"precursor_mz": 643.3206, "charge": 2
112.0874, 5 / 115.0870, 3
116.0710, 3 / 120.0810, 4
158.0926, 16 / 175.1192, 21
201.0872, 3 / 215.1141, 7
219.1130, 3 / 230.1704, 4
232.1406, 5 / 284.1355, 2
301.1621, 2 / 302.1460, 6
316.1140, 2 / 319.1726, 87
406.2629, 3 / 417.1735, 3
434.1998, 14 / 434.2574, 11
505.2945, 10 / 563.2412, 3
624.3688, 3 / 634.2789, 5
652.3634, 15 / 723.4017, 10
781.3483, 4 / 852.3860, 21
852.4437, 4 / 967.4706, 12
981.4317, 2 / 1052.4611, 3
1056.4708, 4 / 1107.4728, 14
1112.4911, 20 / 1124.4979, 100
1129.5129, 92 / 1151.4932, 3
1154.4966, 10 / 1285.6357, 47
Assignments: 175.1192 y1 +R; 232.1406 y2 +G; 319.1726 y3 +S; 434.1998 y4 +D; 563.2412 y5 +E; 634.2789 y6 +A; 781.3483 y7 +F; 852.3860 y8 +A; 434.2574 b1 +[TMTpro]-E; 505.2945 b2 +A; 652.3634 b3 +F; 723.4017 b4 +A; 852.4437 b5 +E; 967.4706 b6 +D; 158.0926 y1-NH3; 215.1141 y2-NH3; 301.1621 y3-H2O; 302.1460 y3-NH3; 417.1735 y4-NH3; 406.2629 a1; 624.3688 a3; 1285.6357 precursor; 201.0872 int. AE; 219.1130 int. AF; 316.1140 int. AED; 112.0874 imm R-NH3; 120.0810 imm F
Proposed peptide: [TMTpro]-EAFAEDSGR
ID confidence: 0.99
Close rivals: n/a
Modified residues: a TMTpro tag on the N-terminus; Calculated monoisotopic mass: 1284.6271 Da; Precursor error: -0.3 ppm; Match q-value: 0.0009; Protein match: Titin (TTN, Q8WZ42); Taxon: Homo sapiens

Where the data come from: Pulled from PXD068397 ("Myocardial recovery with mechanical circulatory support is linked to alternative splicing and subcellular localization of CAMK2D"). Sample species: Homo sapiens. The digestion used trypsin. MS/MS acquired on Q Exactive HF-X. These are deconvoluted peaks, so an ion of higher charge, the precursor included, can appear at its 1+ m/z.